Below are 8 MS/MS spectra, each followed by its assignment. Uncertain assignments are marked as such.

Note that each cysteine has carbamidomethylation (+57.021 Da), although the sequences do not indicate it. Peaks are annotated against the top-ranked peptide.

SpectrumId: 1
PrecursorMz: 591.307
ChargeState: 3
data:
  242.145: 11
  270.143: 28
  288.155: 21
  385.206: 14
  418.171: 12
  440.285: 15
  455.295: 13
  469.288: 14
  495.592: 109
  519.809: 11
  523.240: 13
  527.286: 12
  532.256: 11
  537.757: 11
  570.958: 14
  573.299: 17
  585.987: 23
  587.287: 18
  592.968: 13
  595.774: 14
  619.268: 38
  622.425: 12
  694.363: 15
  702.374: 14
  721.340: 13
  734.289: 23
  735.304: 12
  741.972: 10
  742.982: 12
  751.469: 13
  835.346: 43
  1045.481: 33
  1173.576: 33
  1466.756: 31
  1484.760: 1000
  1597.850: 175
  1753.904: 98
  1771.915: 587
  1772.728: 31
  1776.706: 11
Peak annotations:
b3-H2O: 270.143
b3: 288.155
b4: 385.206
y7++: 418.171
int. PK[hydroxyisobutyryl]K: 440.285
b8++: 469.288
y12+++: 495.592
b9++: 519.809
y9++: 523.240
y10++: 587.287
y5: 619.268
y11++: 694.363
y6: 734.289
int. PK[hydroxyisobutyryl]KPIT: 751.469
y7: 835.346
y9: 1045.481
y10: 1173.576
y12-H2O: 1466.756
y12: 1484.760
y13: 1597.850
Hits:
1) SSLPK[hydroxyisobutyryl]KPITDDDVDR (0.90)
Theoretical neutral mass: 1770.9000 Da
Share of listed intensity explained: 64%
Source protein: Coatomer subunit beta (Copb1, Q9JIF7)
Protein positions: 598-612
Measured neutral mass: 1770.899 Da

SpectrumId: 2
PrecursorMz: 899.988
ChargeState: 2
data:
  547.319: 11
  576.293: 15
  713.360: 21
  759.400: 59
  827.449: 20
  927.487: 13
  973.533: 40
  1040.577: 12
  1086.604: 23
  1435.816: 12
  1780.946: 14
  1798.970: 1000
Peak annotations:
y4: 547.319
b5: 576.293
b6: 713.360
y6: 759.400
b8: 927.487
y8: 973.533
b9: 1040.577
y9: 1086.604
y12: 1435.816
precursor: 1798.970
Hits:
1) YAEIVHLTLPDGTK[hydroxyisobutyryl]R (0.80)
Measured neutral mass: 1797.961 Da

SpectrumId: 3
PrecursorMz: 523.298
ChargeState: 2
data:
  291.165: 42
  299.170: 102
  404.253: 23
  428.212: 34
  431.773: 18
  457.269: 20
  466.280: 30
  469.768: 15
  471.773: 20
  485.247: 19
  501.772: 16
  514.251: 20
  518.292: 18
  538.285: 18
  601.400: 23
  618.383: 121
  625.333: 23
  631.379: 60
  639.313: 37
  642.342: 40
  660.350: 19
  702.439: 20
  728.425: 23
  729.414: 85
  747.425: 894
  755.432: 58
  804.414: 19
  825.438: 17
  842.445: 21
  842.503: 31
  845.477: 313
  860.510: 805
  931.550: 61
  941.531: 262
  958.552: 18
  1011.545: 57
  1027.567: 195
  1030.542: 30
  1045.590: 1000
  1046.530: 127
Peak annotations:
y3: 291.165
b3: 299.170
y4: 404.253
b4: 428.212
y8-H2O++: 457.269
y8++: 466.280
y5: 618.383
b5: 642.342
y6-H2O: 729.414
y6: 747.425
b6: 755.432
b7-NH3: 825.438
y7-H2O: 842.503
y7: 860.510
y8: 931.550
precursor: 1045.590
Hits:
1) NAIEK[hydroxyisobutyryl]LSGK (0.90)
Theoretical neutral mass: 1044.5815 Da
Share of listed intensity explained: 71%
Source protein: Serine/arginine-rich splicing factor 5 (Srsf5, O35326)
Protein positions: 159-167
Measured neutral mass: 1044.581 Da

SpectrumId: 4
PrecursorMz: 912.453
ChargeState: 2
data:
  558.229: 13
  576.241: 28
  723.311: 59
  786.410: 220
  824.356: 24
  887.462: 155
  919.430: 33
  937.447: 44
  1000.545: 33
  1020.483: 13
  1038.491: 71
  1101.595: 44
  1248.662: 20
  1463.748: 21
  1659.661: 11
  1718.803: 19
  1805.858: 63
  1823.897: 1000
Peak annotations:
b4-H2O: 558.229
b4: 576.241
b5: 723.311
y7: 786.410
b6: 824.356
y8: 887.462
b7-H2O: 919.430
b7: 937.447
y9: 1000.545
b8-H2O: 1020.483
b8: 1038.491
y10: 1101.595
y11: 1248.662
y13: 1463.748
precursor: 1823.897
Hits:
1) CK[Lactyl]SQFTITPGSEQIR (0.40)
Measured neutral mass: 1822.891 Da

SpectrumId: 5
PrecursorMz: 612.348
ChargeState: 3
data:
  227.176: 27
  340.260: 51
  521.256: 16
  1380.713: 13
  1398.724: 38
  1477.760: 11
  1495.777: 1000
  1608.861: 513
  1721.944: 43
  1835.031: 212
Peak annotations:
b2: 227.176
b3: 340.260
y5: 521.256
y13-H2O: 1380.713
y13: 1398.724
y14-H2O: 1477.760
y14: 1495.777
y15: 1608.861
y16: 1721.944
precursor: 1835.031
Hits:
1) LLLPGELAK[Lactyl]HAVSEGTK (0.40)
Measured neutral mass: 1834.022 Da

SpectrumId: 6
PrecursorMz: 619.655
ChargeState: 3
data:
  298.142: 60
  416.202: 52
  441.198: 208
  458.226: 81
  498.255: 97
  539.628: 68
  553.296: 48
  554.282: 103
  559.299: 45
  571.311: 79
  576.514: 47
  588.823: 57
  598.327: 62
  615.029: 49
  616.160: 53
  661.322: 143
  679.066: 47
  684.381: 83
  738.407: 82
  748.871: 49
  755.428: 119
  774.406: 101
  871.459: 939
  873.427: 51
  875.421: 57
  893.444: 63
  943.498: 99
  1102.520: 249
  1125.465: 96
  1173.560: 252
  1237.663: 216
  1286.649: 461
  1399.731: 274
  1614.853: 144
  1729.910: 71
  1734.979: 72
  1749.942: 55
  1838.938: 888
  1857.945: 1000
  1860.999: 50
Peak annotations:
b3-NH3: 441.198
b3: 458.226
y3: 498.255
b4-H2O: 553.296
b4-NH3: 554.282
b4: 571.311
y4: 661.322
b6-NH3: 738.407
b12++: 748.871
b6: 755.428
y5: 774.406
y6: 871.459
y8: 1102.520
y9: 1173.560
y10: 1286.649
y11: 1399.731
Hits:
1) QDK[hydroxyisobutyryl]ILACAPLYHWR (0.85)
Theoretical neutral mass: 1855.9403 Da
Share of listed intensity explained: 49%
Source protein: Integrin alpha-V (Itgav, P43406)
Protein positions: 132-145
Measured neutral mass: 1855.943 Da

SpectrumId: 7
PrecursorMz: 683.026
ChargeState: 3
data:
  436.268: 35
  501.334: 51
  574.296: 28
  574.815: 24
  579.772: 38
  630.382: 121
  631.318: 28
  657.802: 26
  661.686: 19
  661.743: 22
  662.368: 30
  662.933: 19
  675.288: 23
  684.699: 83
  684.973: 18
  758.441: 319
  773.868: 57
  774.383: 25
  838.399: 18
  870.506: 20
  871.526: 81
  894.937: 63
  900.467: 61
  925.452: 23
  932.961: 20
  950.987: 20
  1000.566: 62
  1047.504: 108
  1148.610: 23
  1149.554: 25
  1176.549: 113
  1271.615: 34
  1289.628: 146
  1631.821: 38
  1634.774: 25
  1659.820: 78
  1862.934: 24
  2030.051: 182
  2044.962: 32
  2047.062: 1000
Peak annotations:
y7++: 436.268
y4: 501.334
b9-H2O++: 579.772
y5: 630.382
y6: 758.441
b12++: 773.868
y7: 871.526
b7: 900.467
b15++: 950.987
y8: 1000.566
b8: 1047.504
b9: 1176.549
b10-H2O: 1271.615
b10: 1289.628
a13: 1631.821
b13: 1659.820
y14: 1862.934
precursor: 2047.062
Hits:
1) ALKDEEK[hydroxyisobutyryl]M[Oxidation]ELQEIQLK (0.75)
2) ALK[hydroxyisobutyryl]DEEKM[Oxidation]ELQEIQLK (0.15)
The fragments leave the site open.
Measured neutral mass: 2046.056 Da

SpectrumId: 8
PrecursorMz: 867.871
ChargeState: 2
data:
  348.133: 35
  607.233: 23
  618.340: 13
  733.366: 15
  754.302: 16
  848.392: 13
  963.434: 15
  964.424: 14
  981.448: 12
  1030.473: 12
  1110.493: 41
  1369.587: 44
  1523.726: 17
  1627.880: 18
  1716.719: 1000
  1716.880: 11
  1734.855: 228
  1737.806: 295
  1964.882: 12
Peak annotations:
b4-H2O: 607.233
y4: 618.340
y5: 733.366
b5-H2O: 754.302
y6: 848.392
y8: 1110.493
Hits:
1) WYM[Oxidation]QFDDDEK[hydroxyisobutyryl]QK (0.30)
2) W[Oxidation]YMQFDDDEK[hydroxyisobutyryl]QK (0.10)
The fragments leave the site open.
Measured neutral mass: 1733.727 Da

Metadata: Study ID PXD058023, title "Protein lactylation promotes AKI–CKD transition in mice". The material is from Mus musculus. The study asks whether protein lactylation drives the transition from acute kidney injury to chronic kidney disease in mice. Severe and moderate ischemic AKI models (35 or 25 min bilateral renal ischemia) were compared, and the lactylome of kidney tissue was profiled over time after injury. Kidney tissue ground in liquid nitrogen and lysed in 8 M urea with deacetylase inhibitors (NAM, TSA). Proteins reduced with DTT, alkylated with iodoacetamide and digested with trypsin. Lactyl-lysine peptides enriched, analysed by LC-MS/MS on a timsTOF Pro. The protease here was trypsin. For these measurements the instrument was timsTOF Pro. Where isotope peaks gave a fragment's charge, it was converted to its singly charged m/z.